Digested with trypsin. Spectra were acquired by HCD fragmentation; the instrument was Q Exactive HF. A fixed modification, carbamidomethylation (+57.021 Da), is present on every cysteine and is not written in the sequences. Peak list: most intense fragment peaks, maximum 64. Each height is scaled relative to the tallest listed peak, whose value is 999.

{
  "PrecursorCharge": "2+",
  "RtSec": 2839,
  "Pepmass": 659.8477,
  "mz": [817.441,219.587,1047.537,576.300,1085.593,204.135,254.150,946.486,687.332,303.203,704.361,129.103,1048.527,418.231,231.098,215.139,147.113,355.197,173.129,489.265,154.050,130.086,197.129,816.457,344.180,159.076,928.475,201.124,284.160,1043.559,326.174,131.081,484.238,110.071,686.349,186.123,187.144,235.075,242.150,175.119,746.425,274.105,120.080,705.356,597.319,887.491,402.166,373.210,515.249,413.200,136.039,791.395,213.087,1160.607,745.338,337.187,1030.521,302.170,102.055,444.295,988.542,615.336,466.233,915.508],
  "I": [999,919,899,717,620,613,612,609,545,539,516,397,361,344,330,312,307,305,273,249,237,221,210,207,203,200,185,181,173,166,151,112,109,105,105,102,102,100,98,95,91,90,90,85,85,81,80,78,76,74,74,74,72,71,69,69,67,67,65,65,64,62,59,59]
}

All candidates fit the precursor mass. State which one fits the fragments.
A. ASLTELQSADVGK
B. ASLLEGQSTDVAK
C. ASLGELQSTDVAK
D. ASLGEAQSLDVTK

Option A.

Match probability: 99%
What each peak is: 147.113 is y1 | 204.135 is y2 | 303.203 is y3 | 418.231 is y4 | 489.265 is y5 | 576.300 is y6 | 704.361 is y7 | 817.441 is y8 | 946.486 is y9 | 1047.537 is y10 | 1160.607 is y11 | 159.076 is b2 | 373.210 is b4 | 615.336 is b6 | 129.103 is y1-18 | 130.086 is y1-17 | 186.123 is y2-18 | 686.349 is y7-18 | 687.332 is y7-17 | 928.475 is y9-18 | 254.150 is b3-18 | 355.197 is b4-18 | 484.238 is b5-18 | 597.319 is b6-18 | 131.081 is a2 | 173.129 is internal SL-28 | 187.144 is internal LT-28 | 197.129 is internal LT-18 | 201.124 is internal SL | 213.087 is internal TE-18 | 215.139 is internal LT | 231.098 is internal TE | 242.150 is internal LQ | 274.105 is internal SAD | 284.160 is internal SLT-18 | 302.170 is internal SLT | 326.174 is internal LTE-18 | 344.180 is internal LTE | 402.166 is internal QSAD | 102.055 is E immonium
Likely co-fragmented peptide: SM[+15.9949]PTASAVDLVGR (2+), giving 175.119 is y1 | 235.075 is b2 | 444.295 is y4 | 816.457 is y8 | 887.491 is y9 | 988.542 is y10 | 1085.593 is y11